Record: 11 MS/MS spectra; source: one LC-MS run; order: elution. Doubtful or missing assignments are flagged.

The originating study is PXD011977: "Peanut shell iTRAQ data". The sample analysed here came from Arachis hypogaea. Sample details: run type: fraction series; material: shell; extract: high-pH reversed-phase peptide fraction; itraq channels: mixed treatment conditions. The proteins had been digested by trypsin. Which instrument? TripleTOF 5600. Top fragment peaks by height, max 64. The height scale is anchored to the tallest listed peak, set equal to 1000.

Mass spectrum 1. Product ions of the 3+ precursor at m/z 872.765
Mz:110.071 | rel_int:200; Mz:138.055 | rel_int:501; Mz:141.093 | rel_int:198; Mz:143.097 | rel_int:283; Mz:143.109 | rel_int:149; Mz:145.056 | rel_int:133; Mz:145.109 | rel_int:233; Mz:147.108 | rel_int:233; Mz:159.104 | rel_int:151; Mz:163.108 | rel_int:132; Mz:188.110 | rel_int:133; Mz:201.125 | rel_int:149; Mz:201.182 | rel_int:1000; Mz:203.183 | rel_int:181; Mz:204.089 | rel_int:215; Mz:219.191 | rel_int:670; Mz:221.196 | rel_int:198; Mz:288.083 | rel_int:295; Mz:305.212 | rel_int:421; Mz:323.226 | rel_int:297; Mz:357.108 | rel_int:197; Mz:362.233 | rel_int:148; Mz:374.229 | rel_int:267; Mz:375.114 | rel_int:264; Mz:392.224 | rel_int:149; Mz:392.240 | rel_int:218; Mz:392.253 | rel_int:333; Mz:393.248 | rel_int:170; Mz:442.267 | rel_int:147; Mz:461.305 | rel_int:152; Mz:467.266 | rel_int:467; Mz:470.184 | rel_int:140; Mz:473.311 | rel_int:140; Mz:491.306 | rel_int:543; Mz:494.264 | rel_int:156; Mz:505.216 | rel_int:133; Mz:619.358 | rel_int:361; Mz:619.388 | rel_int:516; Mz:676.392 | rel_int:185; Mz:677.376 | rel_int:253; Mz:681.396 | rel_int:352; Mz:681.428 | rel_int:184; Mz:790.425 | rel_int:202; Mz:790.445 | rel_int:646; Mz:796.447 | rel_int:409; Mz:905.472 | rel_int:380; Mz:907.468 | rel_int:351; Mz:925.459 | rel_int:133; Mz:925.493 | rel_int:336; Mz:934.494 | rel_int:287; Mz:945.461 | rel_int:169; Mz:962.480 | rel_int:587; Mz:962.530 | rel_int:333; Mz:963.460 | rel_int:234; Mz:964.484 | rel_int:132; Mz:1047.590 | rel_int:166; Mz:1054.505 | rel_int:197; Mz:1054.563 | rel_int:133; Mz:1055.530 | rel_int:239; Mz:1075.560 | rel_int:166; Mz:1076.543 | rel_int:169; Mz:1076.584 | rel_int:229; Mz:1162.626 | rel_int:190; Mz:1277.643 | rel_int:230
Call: (+304.21)-SVQGNN(+0.98)GISN(+0.98)GDLEEDK(+304.21)TE
Match confidence: more likely than not
Competing matches: (+304.21)-SVQGNN(+0.98)GISNGDLEEDK(+304.21)TE selected as M+1, less likely
Deamidation and a 13C precursor both add about 1 Da.
Annotated peaks for the leading candidate: y3+ 681.396, y4+ 796.447, y5+ 925.493, y6+ 1054.505, b1+ 392.240, b2+ 491.306, b4+ 676.392, b5+ 790.445, b6+ 905.472, b7+ 962.480, b8+ 1075.560, b10+ 1277.643, y5-H2O+ 907.468, b2-H2O+ 473.311, b7-NH3+ 945.461, N(+0.98)GD internal 288.083, SN(+0.98)GD internal 375.114, EDK(+304.21) internal 677.376, cleaved tag 305.212

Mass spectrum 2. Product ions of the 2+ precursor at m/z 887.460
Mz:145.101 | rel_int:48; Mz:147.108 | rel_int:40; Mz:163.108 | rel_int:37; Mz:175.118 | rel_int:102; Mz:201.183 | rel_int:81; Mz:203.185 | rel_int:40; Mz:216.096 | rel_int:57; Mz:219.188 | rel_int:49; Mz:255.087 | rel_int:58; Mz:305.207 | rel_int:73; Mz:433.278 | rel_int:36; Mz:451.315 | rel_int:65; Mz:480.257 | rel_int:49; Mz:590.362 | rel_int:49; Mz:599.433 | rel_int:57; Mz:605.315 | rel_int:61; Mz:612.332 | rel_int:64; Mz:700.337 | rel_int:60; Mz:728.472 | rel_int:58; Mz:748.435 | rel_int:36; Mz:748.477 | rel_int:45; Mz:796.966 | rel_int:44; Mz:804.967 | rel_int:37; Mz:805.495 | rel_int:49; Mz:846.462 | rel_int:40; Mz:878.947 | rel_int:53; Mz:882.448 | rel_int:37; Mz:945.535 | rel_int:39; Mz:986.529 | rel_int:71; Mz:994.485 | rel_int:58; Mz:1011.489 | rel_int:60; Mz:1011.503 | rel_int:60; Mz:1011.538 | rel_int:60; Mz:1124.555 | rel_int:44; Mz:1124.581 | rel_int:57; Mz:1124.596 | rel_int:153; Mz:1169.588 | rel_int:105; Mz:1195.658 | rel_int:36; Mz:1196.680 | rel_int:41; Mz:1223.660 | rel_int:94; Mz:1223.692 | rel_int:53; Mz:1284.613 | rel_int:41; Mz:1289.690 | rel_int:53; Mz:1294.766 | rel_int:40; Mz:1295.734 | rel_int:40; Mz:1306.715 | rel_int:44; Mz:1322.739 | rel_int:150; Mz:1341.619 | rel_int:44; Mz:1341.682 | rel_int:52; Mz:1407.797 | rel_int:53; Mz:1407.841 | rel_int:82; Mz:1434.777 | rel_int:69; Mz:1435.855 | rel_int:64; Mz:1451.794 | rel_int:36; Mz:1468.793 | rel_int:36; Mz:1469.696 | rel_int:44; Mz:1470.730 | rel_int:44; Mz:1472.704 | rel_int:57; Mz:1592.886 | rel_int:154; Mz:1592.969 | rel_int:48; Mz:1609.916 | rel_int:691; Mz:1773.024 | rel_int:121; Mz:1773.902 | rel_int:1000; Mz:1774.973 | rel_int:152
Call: (+304.21)-QGN(+0.98)AGIVEYAYQR
Match confidence: more likely than not
Annotated peaks: y1+ 175.118, y5+ 700.337, y10+ 1169.588, y11+ 1284.613, y12+ 1341.619, b3+ 605.315, b6+ 846.462, b7+ 945.535, parent-NH3++ 878.947, parent+ 1773.902

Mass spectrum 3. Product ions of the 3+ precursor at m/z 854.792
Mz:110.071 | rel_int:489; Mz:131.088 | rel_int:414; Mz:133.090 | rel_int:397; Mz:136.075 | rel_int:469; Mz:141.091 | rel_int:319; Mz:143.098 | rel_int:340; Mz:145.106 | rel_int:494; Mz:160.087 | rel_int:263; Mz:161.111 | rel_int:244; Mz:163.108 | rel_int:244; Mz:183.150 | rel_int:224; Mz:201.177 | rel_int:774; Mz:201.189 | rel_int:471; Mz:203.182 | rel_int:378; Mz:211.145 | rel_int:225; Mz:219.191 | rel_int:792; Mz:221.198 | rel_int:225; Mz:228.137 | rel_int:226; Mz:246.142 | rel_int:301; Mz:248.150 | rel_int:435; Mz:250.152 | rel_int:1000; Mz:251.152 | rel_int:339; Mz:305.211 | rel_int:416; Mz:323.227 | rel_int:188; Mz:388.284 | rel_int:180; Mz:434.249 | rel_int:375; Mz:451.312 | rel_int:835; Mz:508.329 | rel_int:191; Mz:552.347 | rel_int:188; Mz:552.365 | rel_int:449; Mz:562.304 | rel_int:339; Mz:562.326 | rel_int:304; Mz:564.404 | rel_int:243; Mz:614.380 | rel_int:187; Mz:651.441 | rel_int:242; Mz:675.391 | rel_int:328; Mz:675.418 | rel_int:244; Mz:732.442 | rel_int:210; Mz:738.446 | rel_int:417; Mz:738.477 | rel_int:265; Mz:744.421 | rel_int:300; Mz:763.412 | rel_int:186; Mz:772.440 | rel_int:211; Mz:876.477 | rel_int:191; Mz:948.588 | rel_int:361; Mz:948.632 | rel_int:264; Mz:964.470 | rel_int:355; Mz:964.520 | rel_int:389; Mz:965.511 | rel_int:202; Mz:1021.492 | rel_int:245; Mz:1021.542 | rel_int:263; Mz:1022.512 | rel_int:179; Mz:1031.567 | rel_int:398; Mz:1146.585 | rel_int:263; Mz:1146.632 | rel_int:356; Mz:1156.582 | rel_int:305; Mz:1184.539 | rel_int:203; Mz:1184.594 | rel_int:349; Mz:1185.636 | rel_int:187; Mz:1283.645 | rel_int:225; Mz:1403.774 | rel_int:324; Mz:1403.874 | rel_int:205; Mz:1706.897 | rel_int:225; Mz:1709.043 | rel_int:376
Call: (+304.21)-EQLSSDGYVQSDPISVTK(+304.21) selected as M+1
Match confidence: almost certain
Annotated peaks: y1+ 451.312, y2+ 552.365, y3+ 651.441, y4+ 738.477, y6+ 948.588, b1+ 434.249, b2+ 562.304, b3+ 675.391, b6+ 964.470, b7+ 1021.492, b8+ 1184.594, b9+ 1283.645, b4-H2O+ 744.421, imm Y 136.075, cleaved tag 305.211

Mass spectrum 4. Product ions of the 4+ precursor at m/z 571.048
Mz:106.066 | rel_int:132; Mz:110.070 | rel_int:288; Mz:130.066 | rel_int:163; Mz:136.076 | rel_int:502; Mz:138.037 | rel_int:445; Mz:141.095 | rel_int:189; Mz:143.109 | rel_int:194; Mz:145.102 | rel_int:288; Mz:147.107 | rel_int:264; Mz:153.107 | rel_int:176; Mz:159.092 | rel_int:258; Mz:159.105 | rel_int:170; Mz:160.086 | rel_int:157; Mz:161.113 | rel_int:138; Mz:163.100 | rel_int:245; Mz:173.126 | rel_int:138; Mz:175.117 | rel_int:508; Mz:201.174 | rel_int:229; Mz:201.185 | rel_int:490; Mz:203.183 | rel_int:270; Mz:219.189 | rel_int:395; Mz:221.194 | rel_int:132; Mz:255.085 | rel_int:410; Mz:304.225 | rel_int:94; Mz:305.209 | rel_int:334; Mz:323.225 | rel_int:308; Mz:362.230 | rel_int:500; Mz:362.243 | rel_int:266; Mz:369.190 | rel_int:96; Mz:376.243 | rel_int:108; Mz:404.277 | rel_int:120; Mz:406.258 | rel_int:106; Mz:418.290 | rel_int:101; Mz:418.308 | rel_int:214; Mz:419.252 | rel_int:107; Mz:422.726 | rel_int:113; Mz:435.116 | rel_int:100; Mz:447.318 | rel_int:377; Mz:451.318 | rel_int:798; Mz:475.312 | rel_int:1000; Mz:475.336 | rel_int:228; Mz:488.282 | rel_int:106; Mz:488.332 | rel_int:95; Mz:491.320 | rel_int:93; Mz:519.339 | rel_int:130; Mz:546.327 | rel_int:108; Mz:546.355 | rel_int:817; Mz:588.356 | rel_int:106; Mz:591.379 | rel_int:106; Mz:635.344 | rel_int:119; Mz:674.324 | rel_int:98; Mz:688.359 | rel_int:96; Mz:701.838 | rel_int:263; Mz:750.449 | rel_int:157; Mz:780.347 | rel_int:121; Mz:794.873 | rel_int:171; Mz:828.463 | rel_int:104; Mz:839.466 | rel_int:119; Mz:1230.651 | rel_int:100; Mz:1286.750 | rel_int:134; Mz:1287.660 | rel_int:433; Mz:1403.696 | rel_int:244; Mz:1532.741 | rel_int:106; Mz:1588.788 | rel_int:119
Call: (+304.21)-GLAFGEN(+0.98)GASLDREALAER
Match confidence: highly likely
Annotated peaks: y1+ 175.117, y4+ 488.282, y6+ 688.359, y11+ 1230.651, y12+ 1287.660, y13++ 701.838, y15+ 1588.788, y15++ 794.873, b1+ 362.230, b2+ 475.312, b3+ 546.355, b5+ 750.449, a2+ 447.318, cleaved tag 305.209

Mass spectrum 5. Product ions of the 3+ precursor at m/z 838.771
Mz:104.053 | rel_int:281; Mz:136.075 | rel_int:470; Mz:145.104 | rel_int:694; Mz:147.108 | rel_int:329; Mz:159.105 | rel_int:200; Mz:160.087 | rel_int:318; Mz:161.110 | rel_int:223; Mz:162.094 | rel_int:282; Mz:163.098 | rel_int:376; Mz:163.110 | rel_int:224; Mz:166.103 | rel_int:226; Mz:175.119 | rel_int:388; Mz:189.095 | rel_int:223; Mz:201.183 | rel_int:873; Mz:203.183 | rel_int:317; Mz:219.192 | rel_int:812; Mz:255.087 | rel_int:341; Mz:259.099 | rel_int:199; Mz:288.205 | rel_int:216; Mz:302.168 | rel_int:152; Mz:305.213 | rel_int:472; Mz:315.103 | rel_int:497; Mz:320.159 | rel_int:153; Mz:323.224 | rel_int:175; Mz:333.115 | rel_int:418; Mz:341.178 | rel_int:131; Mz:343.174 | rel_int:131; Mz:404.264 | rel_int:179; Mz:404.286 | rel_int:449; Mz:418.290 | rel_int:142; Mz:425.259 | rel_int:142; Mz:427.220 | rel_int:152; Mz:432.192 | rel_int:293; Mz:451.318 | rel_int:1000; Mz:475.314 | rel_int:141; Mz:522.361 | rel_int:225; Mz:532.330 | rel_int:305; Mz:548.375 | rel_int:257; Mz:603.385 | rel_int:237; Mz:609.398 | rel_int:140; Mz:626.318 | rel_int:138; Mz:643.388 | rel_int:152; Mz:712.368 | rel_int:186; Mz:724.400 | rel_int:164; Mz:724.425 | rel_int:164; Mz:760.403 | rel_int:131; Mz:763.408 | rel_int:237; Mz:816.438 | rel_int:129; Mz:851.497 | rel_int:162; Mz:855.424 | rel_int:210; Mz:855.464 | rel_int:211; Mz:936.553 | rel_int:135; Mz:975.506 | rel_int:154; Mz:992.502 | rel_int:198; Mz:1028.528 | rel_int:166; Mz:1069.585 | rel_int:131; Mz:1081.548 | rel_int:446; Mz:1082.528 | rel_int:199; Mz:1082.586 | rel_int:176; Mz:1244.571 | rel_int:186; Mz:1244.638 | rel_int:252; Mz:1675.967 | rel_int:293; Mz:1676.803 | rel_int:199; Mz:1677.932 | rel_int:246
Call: (+304.21)-VQAC(+57.02)TQEEVNN(+0.98)VIDSAK(+304.21)
Match confidence: less likely
Competing matches: (+304.21)-VQAC(+57.02)TQEEVN(+0.98)NVIDSAK(+304.21), less likely; (+304.21)-VQAC(+57.02)TQEEVNNVIDSAK(+304.21) selected as M+1, less likely
Deamidation and a 13C precursor both add about 1 Da.
Annotated peaks for the leading candidate: y1+ 451.318, y2+ 522.361, y3+ 609.398, y4+ 724.425, y6+ 936.553, b1+ 404.286, b2+ 532.330, b3+ 603.385, b4+ 763.408, b6+ 992.502, b6-NH3+ 975.506, cleaved tag 305.213

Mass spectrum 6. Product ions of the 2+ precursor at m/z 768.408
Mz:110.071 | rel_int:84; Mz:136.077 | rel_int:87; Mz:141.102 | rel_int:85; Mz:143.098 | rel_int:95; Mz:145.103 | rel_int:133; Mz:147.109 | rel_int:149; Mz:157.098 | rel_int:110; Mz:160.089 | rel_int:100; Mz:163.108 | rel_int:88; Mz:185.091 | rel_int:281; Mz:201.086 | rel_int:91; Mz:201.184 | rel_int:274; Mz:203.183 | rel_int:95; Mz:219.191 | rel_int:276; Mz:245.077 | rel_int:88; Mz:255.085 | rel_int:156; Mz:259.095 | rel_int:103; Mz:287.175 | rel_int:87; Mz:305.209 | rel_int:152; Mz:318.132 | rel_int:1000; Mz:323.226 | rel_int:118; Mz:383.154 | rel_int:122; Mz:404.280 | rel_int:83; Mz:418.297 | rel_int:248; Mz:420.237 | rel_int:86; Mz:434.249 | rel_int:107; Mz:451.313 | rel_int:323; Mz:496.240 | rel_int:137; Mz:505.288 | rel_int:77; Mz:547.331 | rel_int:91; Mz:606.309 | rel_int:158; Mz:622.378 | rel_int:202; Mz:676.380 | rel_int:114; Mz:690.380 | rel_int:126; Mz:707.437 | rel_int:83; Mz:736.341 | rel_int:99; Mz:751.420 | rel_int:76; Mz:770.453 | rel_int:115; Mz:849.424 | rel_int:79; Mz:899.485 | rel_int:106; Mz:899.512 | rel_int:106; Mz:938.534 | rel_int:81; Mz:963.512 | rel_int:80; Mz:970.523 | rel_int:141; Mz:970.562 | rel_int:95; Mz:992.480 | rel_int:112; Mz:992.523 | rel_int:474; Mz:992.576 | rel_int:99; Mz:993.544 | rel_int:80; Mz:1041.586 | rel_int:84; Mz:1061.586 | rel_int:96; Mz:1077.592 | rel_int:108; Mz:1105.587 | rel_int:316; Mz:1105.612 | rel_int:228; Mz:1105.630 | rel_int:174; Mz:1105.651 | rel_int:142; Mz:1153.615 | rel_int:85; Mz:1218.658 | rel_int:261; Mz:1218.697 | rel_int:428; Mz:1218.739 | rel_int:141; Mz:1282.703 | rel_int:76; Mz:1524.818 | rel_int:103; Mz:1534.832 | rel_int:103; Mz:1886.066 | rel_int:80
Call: (+304.21)-IEETTNLIPSD
Match confidence: almost certain
Annotated peaks: y3+ 318.132, b1+ 418.297, b2+ 547.331, b3+ 676.380, b6+ 992.523, b7+ 1105.612, b8+ 1218.697

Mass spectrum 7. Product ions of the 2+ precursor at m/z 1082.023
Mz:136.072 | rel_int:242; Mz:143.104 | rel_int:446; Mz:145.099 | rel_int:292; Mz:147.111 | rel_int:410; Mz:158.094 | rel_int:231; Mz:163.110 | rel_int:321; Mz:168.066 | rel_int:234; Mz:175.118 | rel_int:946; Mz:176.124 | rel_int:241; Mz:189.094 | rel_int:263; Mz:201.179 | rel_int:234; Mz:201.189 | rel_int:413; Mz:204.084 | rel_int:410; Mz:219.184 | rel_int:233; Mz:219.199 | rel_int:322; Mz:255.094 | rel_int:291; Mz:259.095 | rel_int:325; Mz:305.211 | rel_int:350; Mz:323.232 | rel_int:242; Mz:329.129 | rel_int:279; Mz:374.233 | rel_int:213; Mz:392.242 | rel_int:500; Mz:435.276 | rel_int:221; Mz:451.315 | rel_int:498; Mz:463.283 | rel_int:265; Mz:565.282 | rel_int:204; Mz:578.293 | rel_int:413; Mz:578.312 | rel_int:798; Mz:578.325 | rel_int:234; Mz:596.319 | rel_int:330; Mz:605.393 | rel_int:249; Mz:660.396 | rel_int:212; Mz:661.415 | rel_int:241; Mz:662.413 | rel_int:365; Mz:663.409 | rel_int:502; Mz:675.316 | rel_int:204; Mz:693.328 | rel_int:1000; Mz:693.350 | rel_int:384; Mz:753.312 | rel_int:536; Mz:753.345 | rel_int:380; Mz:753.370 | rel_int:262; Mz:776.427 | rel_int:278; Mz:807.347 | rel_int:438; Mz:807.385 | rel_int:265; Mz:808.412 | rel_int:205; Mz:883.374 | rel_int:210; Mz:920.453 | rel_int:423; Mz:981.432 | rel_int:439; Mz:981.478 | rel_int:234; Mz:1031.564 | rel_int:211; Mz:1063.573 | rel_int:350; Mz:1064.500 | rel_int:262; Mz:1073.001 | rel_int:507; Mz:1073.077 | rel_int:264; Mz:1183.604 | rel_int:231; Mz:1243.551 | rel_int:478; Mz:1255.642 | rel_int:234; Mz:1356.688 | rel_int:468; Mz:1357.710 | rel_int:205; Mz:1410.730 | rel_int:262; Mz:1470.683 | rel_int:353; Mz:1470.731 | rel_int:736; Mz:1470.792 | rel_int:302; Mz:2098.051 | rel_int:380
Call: (+304.21)-SADN(+0.98)NLYVVEGMQFDR
Match confidence: highly likely
Annotated peaks: y1+ 175.118, y4+ 565.282, y6+ 753.345, y8+ 981.432, y11+ 1356.688, y12+ 1470.683, b1+ 392.242, b2+ 463.283, b3+ 578.312, b4+ 693.328, b5+ 807.385, b6+ 920.453, b10+ 1410.730, y1-NH3+ 158.094, b4-H2O+ 675.316, parent-H2O++ 1073.001, cleaved tag 305.211, y1+ isotope 176.124

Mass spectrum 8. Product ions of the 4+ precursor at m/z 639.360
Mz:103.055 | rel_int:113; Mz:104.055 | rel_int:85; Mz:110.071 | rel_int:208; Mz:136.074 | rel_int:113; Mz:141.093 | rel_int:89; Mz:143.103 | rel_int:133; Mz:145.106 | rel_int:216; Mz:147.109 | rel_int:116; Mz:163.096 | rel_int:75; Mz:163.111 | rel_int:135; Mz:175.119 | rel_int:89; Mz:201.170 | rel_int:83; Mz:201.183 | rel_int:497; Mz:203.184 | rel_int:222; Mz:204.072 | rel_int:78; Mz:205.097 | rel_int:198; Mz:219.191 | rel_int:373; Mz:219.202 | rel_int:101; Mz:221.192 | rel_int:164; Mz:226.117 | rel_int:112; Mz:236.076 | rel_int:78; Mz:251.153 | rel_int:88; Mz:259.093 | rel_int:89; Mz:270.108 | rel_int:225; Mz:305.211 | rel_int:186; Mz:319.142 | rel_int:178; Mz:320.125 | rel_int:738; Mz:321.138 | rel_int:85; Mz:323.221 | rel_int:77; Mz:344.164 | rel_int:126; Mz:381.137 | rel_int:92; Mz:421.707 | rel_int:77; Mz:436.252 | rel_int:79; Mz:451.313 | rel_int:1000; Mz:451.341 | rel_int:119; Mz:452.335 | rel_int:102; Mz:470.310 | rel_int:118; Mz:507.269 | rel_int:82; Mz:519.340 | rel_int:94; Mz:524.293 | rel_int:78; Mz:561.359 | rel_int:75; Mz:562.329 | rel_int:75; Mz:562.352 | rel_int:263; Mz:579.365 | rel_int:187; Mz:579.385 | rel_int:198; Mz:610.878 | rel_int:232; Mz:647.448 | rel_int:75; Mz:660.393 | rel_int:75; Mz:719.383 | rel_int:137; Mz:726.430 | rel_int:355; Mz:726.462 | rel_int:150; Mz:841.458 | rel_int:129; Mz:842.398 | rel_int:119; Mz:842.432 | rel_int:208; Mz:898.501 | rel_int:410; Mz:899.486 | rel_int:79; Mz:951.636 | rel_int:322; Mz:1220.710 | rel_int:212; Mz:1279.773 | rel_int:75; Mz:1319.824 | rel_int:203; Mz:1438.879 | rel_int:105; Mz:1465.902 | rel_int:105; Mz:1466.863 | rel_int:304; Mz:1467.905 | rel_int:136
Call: (+304.21)-TLK(+304.21)PGDVFVFPQGQLHY
Match confidence: about even
Annotated peaks: y2+ 319.142, y7+ 842.432, y7++ 421.707, b2+ 519.340, b3+ 951.636, b6++ 610.878, b7+ 1319.824, b8+ 1466.863, a8+ 1438.879, imm H 110.071, imm Y 136.074, cleaved tag 305.211

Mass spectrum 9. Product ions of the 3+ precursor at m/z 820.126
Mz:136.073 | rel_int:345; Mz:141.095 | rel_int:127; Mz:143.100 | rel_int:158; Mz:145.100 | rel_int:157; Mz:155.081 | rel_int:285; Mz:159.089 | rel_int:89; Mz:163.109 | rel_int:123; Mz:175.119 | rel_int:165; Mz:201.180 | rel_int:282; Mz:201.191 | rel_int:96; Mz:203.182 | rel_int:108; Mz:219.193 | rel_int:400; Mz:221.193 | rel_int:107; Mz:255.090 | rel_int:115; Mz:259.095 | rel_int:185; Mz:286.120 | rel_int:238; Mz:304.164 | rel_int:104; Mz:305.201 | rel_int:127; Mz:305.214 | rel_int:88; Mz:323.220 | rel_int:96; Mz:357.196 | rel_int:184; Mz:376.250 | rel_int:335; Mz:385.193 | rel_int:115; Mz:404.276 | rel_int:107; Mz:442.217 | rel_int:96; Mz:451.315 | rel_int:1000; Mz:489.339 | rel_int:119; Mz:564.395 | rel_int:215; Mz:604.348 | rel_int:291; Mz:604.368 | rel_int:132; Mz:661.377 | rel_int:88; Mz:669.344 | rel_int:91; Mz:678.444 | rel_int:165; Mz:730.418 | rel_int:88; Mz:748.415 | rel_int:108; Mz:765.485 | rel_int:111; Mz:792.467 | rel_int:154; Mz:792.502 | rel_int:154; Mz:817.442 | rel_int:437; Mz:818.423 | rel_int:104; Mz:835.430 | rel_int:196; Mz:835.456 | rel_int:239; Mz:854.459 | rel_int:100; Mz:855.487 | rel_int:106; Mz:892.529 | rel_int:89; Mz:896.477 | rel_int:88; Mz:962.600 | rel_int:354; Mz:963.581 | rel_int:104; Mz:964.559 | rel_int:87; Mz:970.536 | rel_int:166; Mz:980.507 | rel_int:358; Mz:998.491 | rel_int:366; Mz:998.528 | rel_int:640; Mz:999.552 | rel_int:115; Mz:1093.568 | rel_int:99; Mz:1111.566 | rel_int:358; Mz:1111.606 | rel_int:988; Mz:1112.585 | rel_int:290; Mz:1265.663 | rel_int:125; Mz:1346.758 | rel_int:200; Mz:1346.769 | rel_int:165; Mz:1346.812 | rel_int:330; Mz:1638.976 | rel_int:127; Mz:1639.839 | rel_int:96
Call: (+304.21)-ALDGSSYLPGMVGLNNIK(+304.21) selected as M+1
Match confidence: almost certain
Annotated peaks: y1+ 451.315, y2+ 564.395, y3+ 678.444, y4+ 792.502, y6+ 962.600, y10+ 1346.769, y13++ 855.487, b1+ 376.250, b2+ 489.339, b3+ 604.368, b4+ 661.377, b5+ 748.415, b6+ 835.456, b7+ 998.491, b8+ 1111.606, b10+ 1265.663, b5-H2O+ 730.418, b6-H2O+ 817.442, b7-H2O+ 980.507, b8-H2O+ 1093.568, PG internal 155.081, PGM internal 286.120, PGMV internal 385.193, imm Y 136.073, cleaved tag 305.214

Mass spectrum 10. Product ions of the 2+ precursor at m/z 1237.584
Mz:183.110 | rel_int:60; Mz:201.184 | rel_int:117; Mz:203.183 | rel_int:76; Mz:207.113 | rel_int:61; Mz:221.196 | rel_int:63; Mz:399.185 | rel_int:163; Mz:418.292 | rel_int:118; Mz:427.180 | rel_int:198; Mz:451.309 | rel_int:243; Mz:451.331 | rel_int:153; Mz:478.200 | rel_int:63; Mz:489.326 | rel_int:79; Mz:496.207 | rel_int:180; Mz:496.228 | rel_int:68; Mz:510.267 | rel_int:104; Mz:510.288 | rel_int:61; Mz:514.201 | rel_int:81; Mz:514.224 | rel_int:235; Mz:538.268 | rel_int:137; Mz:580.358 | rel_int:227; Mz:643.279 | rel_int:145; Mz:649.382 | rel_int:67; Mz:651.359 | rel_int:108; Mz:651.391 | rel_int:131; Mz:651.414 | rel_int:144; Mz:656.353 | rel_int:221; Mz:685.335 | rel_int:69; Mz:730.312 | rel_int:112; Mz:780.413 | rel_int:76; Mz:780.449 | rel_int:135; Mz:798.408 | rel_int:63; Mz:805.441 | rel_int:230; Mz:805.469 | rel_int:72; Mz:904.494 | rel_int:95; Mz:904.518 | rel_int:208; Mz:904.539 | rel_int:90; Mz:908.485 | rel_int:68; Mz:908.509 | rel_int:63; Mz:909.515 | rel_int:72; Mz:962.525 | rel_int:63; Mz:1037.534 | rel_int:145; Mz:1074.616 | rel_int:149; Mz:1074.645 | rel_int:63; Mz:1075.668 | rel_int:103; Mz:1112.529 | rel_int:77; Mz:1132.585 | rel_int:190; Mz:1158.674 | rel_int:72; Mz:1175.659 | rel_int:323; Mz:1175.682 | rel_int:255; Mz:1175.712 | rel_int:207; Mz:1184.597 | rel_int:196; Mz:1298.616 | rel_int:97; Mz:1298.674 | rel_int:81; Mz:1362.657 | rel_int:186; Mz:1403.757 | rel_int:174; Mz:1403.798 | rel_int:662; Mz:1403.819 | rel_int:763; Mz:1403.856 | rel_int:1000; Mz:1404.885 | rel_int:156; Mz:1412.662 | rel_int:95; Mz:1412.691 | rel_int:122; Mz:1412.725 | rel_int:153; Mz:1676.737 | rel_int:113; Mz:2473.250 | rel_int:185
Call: GYFGLIFPGC(+57.02)PSTYEEPAQQGR
Match confidence: about even
Annotated peaks: y6+ 656.353, y15+ 1676.737, b5+ 538.268, b6+ 651.359, b7+ 798.408, b10+ 1112.529, b7-H2O+ 780.413

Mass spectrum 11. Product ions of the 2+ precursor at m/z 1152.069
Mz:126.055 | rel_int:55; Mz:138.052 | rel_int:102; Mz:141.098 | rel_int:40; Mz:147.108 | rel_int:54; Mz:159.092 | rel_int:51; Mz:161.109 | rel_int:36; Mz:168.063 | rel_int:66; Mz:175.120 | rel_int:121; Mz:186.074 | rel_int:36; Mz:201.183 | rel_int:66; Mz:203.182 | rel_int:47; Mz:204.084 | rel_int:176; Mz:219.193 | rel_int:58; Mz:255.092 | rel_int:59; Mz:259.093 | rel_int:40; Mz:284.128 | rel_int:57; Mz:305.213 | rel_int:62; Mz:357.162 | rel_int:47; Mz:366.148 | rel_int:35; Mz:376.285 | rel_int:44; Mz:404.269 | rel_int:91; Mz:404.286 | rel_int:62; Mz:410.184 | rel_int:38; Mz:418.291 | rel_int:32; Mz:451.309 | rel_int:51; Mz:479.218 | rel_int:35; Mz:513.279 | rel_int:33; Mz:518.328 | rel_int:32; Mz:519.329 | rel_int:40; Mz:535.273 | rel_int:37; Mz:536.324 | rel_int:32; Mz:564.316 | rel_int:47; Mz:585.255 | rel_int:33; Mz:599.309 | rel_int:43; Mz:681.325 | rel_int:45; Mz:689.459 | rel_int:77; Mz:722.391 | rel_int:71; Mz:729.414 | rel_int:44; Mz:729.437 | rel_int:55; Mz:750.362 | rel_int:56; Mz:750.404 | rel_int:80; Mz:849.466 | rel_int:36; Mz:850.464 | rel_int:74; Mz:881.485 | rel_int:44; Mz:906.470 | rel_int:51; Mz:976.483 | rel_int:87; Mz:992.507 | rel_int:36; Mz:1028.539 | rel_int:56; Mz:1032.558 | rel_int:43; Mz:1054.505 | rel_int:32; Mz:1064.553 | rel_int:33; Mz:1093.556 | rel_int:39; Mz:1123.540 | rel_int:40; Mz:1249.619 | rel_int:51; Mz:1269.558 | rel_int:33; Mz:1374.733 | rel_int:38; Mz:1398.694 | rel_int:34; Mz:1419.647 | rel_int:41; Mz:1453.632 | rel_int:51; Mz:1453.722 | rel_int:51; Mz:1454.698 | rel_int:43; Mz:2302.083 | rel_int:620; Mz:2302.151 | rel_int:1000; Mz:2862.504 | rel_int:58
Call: (+304.21)-VC(+57.02)WVGGC(+57.02)FTSDIAAAIDR selected as M+1
Match confidence: highly likely
Annotated peaks: y1+ 175.120, y7+ 729.437, y10+ 1032.558, b1+ 404.286, b2+ 564.316, b3+ 750.404, b4+ 849.466, b5+ 906.470, b7+ 1123.540, y6-NH3+ 599.309, a1+ 376.285, a2+ 536.324, a3+ 722.391, parent+ 2302.151, imm W 159.092, cleaved tag 305.213, b4+ isotope 850.464